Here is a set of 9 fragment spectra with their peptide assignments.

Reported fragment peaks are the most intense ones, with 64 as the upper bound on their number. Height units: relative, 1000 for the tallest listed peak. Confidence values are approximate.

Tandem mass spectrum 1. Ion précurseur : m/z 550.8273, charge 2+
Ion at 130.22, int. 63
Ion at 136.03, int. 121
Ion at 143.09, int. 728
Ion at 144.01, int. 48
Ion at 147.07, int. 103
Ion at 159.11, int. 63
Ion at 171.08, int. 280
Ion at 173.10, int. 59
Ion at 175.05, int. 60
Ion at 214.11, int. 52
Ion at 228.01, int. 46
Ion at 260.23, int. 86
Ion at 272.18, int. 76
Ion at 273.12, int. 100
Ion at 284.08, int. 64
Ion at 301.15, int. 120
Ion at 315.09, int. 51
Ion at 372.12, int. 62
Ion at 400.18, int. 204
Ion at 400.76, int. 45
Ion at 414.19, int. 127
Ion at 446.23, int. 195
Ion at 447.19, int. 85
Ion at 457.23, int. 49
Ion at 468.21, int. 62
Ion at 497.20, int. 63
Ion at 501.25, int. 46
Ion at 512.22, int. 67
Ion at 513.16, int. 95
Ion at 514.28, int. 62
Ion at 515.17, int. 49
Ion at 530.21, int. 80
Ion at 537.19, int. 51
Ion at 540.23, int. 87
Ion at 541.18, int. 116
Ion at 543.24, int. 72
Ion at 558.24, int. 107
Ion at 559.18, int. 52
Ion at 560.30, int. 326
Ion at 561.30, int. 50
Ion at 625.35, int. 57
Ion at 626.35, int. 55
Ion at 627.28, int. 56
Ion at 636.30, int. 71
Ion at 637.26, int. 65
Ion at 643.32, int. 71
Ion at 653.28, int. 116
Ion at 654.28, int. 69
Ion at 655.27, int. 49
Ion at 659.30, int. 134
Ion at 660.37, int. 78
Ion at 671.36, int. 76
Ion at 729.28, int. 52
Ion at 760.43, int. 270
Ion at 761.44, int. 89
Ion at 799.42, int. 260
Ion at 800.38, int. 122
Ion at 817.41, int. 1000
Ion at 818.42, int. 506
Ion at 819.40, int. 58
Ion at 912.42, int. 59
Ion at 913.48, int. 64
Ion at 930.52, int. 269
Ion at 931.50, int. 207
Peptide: GIIGTVNWLK
ID confidence: confident, 99%
Modifications: none; Bonds covered: 8 of 9; Taxon: Trichodesmium erythraeum; Residues the ladder does not order: G1-I2
Annotated peaks:
143.09: a2
147.07: y1
159.11: W immonium
171.08: b2
260.23: y2
284.08: b3
400.18: y7-H2O++
414.19: a5
446.23: y3
541.18: b6
543.24: y4-NH3
560.30: y4
561.30: y4 M+1
659.30: y5
760.43: y6
761.44: y6 M+1
799.42: y7-H2O
817.41: y7
818.42: y7 M+1
912.42: y8-H2O
913.48: y8-NH3
930.52: y8

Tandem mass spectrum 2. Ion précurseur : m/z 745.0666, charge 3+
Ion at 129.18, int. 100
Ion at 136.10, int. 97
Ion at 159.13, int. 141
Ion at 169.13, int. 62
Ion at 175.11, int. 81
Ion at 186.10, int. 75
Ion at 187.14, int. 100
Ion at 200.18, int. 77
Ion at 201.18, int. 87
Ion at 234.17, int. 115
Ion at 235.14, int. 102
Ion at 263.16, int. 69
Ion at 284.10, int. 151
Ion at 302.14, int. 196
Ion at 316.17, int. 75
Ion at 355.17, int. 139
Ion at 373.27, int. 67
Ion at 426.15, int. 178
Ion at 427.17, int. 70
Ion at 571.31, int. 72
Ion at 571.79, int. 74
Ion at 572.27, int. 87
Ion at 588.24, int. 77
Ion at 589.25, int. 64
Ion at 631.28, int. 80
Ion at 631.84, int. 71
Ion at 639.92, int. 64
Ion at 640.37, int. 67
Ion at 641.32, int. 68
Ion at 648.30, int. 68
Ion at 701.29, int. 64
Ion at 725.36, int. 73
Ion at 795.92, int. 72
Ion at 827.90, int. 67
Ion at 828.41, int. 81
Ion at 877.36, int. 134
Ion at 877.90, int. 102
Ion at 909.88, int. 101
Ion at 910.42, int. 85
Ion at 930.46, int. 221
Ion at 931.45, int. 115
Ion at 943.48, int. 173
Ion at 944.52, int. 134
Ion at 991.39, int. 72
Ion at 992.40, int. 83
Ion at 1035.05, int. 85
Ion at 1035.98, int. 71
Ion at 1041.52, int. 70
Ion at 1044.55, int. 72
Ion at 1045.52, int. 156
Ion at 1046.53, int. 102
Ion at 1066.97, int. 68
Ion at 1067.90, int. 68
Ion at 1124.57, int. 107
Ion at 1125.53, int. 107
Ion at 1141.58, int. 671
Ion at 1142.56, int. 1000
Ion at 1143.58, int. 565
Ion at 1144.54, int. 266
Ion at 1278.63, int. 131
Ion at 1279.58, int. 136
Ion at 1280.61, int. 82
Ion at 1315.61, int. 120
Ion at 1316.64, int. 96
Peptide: QGADAYIAKPFQPTELVGTVK
ID confidence: probable, 90%
Modifications: none; Bonds covered: 4 of 20; Taxon: Trichodesmium erythraeum; Residues the ladder does not order: Q1-G2, A3-K9, P10-Q12, P13-T14, E15-K21
Annotated peaks:
129.18: y1-H2O or b3++
136.10: Y immonium
169.13: b2-NH3
186.10: b2
355.17: b4-NH3
373.27: y7++
426.15: b5-NH3
427.17: b5-NH3 M+1
588.24: b6-H2O
701.29: b7-H2O
828.41: y8-H2O
943.48: y9
944.52: y9 M+1
1035.05: b20-H2O++
1315.61: y12
1316.64: y12 M+1

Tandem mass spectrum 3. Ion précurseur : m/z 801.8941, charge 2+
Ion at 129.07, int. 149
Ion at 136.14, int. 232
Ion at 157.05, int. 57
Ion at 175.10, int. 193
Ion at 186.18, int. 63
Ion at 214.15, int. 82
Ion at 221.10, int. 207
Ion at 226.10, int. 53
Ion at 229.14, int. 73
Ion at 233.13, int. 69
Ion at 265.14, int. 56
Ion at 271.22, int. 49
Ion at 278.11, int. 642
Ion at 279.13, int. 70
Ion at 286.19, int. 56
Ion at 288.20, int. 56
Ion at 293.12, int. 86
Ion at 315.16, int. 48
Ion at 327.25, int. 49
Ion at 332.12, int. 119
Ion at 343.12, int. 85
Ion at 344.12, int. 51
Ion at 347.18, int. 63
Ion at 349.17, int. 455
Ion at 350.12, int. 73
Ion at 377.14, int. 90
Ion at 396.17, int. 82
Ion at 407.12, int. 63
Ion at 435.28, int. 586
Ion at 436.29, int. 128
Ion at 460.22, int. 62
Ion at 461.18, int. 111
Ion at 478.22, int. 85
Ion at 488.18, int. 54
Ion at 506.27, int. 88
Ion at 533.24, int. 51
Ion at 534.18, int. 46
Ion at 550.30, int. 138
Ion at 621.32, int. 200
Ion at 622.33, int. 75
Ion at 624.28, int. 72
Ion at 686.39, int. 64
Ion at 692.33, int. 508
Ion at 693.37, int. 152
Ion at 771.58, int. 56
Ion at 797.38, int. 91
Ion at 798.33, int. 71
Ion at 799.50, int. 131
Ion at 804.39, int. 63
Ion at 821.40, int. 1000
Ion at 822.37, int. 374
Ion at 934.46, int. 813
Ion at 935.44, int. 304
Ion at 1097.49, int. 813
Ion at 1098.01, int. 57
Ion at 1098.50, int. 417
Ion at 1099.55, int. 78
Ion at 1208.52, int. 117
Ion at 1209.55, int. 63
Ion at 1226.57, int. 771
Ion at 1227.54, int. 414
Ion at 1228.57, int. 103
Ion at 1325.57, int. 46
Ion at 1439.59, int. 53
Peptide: YGGVEYIEAADFLR
ID confidence: confident, 99%
Modifications: none; Bonds covered: 13 of 13; Taxon: Trichodesmium erythraeum; Residues the ladder does not order: none
Annotated peaks:
157.05: y1-H2O
175.10: y1
221.10: b2
271.22: y2-NH3
278.11: b3
288.20: y2
349.17: a4
377.14: b4
435.28: y3
436.29: y3 M+1
478.22: a5
488.18: b5-H2O
506.27: b5
533.24: y4-NH3
550.30: y4
621.32: y5
622.33: y5 M+1
692.33: y6
693.37: y6 M+1
804.39: y7-NH3
821.40: y7
822.37: y7 M+1
934.46: y8
935.44: y8 M+1
1097.49: y9
1208.52: y10-H2O
1226.57: y10
1227.54: y10 M+1
1325.57: y11
1439.59: y13

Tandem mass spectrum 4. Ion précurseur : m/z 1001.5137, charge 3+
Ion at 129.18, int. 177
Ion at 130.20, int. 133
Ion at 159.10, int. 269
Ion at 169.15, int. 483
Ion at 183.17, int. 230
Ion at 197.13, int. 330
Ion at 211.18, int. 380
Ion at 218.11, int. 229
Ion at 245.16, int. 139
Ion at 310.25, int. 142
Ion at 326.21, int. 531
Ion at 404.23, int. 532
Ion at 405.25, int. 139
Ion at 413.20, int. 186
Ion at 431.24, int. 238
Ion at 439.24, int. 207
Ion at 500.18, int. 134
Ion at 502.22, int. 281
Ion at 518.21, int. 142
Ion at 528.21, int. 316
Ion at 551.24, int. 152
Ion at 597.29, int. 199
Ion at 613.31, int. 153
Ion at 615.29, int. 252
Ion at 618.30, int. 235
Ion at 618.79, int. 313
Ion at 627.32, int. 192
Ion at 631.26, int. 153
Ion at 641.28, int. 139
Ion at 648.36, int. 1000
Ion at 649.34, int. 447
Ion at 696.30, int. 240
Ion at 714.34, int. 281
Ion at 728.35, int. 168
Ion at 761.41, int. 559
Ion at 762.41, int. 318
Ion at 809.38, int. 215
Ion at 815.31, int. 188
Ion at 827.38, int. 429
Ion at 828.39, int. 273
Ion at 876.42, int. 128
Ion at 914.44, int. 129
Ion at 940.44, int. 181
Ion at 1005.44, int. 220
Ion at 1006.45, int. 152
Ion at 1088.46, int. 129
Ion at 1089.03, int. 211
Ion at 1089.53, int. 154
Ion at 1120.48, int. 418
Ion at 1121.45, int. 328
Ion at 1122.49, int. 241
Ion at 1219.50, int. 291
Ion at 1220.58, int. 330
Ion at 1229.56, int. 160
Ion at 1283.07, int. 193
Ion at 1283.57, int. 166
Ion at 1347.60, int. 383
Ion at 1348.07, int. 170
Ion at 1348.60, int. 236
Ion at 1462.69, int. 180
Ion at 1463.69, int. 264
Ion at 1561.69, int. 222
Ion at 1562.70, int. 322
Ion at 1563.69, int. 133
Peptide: IPVESDSVLETTAVVDKVDEDLPFWAK
ID confidence: confident, 99%
Modifications: none; Bonds covered: 19 of 26; Taxon: Trichodesmium erythraeum; Residues the ladder does not order: I1-P2, S5-D6, E10-V14, A26-K27
Annotated peaks:
129.18: y1-H2O
159.10: W immonium
183.17: a2
211.18: b2
218.11: y2
310.25: b3
404.23: y3
405.25: y3 M+1
439.24: b4
551.24: y4
613.31: a6
631.26: y5-NH3
641.28: b6
648.36: y5
649.34: y5 M+1
728.35: b7
761.41: y6
762.41: y6 M+1
809.38: b8-H2O
827.38: b8
876.42: y7
940.44: b9
1005.44: y8
1006.45: y8 M+1
1089.03: y19++
1120.48: y9
1121.45: y9 M+1
1219.50: y10
1283.07: y23++
1347.60: y11
1462.69: y12
1561.69: y13

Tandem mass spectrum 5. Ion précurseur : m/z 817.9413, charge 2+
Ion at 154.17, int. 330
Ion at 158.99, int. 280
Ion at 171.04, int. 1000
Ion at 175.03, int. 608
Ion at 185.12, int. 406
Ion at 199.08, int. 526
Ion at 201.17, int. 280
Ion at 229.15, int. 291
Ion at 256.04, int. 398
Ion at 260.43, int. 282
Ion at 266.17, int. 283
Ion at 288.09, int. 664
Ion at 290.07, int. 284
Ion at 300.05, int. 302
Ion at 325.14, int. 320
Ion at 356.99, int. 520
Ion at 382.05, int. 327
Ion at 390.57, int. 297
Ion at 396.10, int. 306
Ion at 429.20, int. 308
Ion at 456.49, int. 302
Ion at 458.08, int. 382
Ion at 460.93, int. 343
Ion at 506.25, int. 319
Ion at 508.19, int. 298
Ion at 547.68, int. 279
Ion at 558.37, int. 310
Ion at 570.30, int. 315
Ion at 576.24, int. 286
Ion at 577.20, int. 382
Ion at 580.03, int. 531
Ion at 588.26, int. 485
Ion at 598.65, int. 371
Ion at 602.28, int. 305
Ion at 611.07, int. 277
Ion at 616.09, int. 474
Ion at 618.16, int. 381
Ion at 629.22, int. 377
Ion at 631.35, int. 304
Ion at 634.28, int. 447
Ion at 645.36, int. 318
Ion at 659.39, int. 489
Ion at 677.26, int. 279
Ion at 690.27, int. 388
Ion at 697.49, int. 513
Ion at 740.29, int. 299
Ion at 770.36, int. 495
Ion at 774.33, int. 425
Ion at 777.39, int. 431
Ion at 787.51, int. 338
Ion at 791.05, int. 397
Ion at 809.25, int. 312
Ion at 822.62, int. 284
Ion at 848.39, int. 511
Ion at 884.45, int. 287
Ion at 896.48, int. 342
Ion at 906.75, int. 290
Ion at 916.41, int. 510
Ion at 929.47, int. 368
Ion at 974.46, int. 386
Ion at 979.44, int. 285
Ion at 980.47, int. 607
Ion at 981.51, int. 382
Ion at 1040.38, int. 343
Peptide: GVPAALFMASAISLMR
ID confidence: probable, 90%
Modifications: none; Bonds covered: 9 of 15; Taxon: Trichodesmium erythraeum; Residues the ladder does not order: G1-V2, P3-A4, L6-F7, A11-I12, S13-M15
Annotated peaks:
175.03: y1
288.09: y2-H2O
325.14: b4
396.10: b5
506.25: y4
690.27: y6
740.29: y14++
777.39: y7
787.51: b8
809.25: prec-H2O++
848.39: y8
979.44: y9

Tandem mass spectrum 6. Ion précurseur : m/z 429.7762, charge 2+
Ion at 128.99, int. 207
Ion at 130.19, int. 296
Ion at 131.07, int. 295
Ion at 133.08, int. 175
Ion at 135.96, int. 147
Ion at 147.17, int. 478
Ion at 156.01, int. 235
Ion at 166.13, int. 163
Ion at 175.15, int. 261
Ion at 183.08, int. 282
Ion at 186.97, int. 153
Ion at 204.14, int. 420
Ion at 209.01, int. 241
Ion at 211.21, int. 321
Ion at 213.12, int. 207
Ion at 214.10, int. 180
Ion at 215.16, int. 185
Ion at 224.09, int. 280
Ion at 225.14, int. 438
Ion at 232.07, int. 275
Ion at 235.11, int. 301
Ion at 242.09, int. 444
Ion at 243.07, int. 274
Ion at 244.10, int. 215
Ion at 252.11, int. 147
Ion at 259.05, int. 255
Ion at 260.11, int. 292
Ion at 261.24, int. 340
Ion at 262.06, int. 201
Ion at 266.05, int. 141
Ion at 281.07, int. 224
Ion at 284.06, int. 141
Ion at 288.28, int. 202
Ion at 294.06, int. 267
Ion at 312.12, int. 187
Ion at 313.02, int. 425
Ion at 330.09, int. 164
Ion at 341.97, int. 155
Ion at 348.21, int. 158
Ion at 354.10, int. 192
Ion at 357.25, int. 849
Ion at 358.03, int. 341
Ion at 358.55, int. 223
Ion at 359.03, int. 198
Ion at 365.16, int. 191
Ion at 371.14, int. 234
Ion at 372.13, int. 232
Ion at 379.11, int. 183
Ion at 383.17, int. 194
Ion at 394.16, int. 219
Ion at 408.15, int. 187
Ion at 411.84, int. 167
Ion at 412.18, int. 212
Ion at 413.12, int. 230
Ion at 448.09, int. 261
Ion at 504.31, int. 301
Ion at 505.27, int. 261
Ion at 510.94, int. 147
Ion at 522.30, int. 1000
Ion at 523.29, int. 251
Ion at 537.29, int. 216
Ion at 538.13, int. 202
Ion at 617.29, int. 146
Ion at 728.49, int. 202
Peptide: IQIFPLK
ID confidence: confident, 98%
Modifications: none; Bonds covered: 5 of 6; Taxon: Trichodesmium erythraeum; Residues the ladder does not order: I1-Q2
Annotated peaks:
147.17: y1
224.09: b2-H2O
225.14: b2-NH3
242.09: b2
260.11: y2
357.25: y3
504.31: y4
617.29: y5

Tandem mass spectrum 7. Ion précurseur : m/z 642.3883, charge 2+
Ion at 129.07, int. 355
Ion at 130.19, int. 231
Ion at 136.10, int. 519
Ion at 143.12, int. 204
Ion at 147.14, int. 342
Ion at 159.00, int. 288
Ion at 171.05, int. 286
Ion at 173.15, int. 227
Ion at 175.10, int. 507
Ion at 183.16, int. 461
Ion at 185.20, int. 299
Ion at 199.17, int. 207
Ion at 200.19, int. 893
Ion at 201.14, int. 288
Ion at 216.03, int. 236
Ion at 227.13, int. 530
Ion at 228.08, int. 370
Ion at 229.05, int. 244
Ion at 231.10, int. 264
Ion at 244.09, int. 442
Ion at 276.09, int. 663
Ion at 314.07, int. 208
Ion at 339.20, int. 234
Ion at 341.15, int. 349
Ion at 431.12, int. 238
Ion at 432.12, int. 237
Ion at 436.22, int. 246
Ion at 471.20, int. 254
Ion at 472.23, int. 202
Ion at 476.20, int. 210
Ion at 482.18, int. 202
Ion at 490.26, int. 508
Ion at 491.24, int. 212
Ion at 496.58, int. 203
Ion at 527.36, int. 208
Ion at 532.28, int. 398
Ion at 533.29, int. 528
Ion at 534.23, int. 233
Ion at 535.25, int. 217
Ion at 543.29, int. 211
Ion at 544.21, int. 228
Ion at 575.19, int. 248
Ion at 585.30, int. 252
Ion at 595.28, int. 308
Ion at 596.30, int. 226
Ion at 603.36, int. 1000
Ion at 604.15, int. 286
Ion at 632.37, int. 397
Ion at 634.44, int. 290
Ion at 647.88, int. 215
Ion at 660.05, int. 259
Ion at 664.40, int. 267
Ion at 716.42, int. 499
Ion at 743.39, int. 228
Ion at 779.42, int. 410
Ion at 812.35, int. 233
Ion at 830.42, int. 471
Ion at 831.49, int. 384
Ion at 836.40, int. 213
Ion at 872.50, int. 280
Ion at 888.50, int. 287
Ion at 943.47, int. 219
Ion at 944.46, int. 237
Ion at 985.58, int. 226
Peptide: QVLINLLSNAAK
ID confidence: probable, 85%
Lower-ranked matches: QVILNLLSNAAK - unlikely, 10%
Modifications: none; Bonds covered: 6 of 11; Residues the ladder does not order: Q1-L3, S8-A11
Annotated peaks (best match):
129.07: y1-H2O
147.14: y1
200.19: a2 or y2-H2O
341.15: b3
436.22: b4-H2O
490.26: y5
491.24: y5 M+1
585.30: y6-H2O
603.36: y6
664.40: b6-NH3
716.42: y7
830.42: y8
943.47: y9

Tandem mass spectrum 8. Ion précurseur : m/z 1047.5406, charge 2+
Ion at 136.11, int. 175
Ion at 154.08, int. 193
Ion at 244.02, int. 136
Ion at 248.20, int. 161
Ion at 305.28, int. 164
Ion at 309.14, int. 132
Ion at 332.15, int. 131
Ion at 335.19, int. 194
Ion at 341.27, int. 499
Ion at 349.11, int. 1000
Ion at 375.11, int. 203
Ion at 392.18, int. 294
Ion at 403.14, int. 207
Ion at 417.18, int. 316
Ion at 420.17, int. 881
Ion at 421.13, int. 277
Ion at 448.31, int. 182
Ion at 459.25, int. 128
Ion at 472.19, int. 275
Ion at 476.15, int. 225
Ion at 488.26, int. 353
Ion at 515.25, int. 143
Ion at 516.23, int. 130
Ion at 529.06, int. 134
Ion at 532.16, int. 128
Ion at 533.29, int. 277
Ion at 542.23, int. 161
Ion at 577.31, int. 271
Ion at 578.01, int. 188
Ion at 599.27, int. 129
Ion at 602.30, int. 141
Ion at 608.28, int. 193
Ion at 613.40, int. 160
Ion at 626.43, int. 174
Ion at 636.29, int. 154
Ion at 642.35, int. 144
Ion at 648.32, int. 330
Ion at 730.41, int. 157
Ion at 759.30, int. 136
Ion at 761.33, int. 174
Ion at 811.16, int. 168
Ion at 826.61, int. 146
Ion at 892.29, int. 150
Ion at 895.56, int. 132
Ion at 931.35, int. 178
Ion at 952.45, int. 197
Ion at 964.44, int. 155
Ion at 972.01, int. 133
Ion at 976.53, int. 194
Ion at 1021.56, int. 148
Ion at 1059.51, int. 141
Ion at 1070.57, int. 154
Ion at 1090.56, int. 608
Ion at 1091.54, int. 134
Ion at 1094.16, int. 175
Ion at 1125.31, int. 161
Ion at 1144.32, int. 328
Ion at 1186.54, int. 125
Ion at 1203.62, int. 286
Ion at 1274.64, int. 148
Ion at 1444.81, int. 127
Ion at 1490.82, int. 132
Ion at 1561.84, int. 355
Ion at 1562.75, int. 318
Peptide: YGQAIATDAINSGALAEISTK
ID confidence: confident, 99%
Modifications: none; Bonds covered: 14 of 20; Taxon: Trichodesmium erythraeum; Residues the ladder does not order: Y1-Q3, T7-D8, S12-A14, T20-K21
Annotated peaks:
248.20: y2
332.15: b3-NH3
335.19: y3
349.11: b3
392.18: a4
403.14: b4-NH3
420.17: b4
421.13: b4 M+1
448.31: y4
515.25: b5-H2O
533.29: b5
577.31: y5
602.30: y12++
648.32: y6
761.33: y7
976.53: y10
1090.56: y11
1091.54: y11 M+1
1203.62: y12
1274.64: y13
1490.82: y15
1561.84: y16
1562.75: y16 M+1

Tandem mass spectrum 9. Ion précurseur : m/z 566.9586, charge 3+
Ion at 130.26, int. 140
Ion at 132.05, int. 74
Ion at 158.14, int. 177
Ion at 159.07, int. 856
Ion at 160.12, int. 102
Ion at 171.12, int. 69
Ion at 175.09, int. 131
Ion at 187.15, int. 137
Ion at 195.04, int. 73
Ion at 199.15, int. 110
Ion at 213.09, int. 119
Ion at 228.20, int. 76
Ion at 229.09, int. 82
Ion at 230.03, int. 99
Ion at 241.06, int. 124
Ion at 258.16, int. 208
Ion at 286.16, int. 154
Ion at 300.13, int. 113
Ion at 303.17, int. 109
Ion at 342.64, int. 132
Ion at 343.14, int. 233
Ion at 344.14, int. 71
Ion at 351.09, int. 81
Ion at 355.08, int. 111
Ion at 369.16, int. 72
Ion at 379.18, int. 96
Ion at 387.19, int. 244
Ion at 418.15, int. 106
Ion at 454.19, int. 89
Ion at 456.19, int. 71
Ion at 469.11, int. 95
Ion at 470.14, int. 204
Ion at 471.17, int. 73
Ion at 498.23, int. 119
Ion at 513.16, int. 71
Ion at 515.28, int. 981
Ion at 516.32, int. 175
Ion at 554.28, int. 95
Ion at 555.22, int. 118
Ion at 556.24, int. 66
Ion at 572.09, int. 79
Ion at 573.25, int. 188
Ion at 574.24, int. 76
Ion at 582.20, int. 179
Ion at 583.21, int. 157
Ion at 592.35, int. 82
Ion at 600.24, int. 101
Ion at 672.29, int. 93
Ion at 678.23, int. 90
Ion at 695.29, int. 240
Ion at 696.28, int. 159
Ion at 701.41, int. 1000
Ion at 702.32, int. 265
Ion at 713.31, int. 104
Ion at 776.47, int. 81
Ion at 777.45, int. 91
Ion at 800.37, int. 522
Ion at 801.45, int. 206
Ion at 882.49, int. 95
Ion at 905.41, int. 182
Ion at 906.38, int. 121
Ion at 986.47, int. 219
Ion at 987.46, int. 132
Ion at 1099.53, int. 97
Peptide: QENDLLWVWPDRK
ID confidence: confident, 99%
Modifications: none; Bonds covered: 8 of 12; Taxon: Trichodesmium erythraeum; Residues the ladder does not order: Q1-E2, N3-L5, R12-K13
Annotated peaks:
159.07: W immonium
230.03: a2
241.06: b2-NH3
258.16: b2
286.16: y2-NH3
303.17: y2
355.08: b3-NH3
418.15: y3
469.11: b4-H2O
470.14: b4-NH3
471.17: b4-NH3 M+1
498.23: y4-NH3
515.28: y4
516.32: y4 M+1
582.20: b5-H2O
600.24: b5
695.29: b6-H2O
701.41: y5
702.32: y5 M+1
713.31: b6
800.37: y6
801.45: y6 M+1
986.47: y7
987.46: y7 M+1
1099.53: y8

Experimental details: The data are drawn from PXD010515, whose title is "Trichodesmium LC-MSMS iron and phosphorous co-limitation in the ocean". Sample origin: Trichodesmium erythraeum IMS101. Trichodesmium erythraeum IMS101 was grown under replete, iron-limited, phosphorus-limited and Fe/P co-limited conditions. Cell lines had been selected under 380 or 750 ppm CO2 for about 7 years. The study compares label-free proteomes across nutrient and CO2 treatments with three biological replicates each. Sample details: strain: IMS101. Proteins were cut into peptides with trypsin. Instrument: Orbitrap Fusion. Fragment m/z values are accurate only to about 0.5.